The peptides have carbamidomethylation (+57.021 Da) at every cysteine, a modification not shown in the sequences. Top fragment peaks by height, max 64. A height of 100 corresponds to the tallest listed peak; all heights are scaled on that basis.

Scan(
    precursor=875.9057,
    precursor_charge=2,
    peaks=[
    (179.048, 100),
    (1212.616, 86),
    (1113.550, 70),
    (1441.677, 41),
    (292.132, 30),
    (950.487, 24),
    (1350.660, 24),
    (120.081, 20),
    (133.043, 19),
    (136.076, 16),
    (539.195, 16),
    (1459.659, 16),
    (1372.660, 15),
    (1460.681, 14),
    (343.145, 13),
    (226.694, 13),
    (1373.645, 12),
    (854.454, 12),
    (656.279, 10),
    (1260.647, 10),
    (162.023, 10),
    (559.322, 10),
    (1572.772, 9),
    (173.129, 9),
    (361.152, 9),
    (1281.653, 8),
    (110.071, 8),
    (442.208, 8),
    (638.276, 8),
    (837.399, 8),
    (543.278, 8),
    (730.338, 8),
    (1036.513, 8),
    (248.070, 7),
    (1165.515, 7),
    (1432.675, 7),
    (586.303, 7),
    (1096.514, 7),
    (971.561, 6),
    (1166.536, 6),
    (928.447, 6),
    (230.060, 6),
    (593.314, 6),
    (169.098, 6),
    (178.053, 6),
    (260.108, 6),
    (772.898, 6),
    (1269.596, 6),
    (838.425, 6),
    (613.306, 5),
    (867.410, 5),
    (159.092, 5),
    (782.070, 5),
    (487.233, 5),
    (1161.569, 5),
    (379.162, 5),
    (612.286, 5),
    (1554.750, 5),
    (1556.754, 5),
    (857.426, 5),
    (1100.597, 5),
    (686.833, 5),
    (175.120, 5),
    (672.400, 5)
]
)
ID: FGGGPAVNHLYVCSIC [99%]
Mods: only the fixed ones; Chemical formula: C77H115N21O22S2; Precursor error: +0.1 ppm; Intensity explained: 68%; Bonds covered: 10 of 15; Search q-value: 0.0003; From protein: Ubiquitin carboxyl-terminal hydrolase 20 (USP20, Q9Y2K6); Protein positions: 768-783; Organism: Homo sapiens; Observed mass: 1749.797 Da; Peptide ends: one end was not made by the enzyme; Order not fixed by the main ion series: F1-G4, P5-A6, N8-H9
Identified fragments: 179.048 y1, 1212.616 b12, 1113.550 b11, 1441.677 b14-H2O, 292.132 y2, 950.487 b10, 120.081 imm(F), 133.043 imm(C(cam)), 136.076 imm(Y), 539.195 y4, 1459.659 b14, 1372.660 b13, 1572.772 b15, 361.152 y3-H2O, 110.071 imm(H), 638.276 y5, 837.399 b9, 730.338 b14^2, 248.070 int(CS), 1165.515 y9, 1432.675 y12, 586.303 b7, 1096.514 b11-NH3, 230.060 int(CS-H2O), 169.098 int(PA), 260.108 int(VC), 487.233 b6, 379.162 y3, 1554.750 b15-H2O, 686.833 b13^2

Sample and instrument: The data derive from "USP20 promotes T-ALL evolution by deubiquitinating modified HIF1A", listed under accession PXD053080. Sample organism: Homo sapiens. Conditions of this sample: material: cell lysate immunoprecipitate; genotype: USP20-Flag overexpression; treatment: anti-Flag (USP20-Flag) pull-down. The proteins had been digested by trypsin. Note that the instrument was Orbitrap Exploris 480. The software merged each recognised isotope cluster into one peak at charge 1.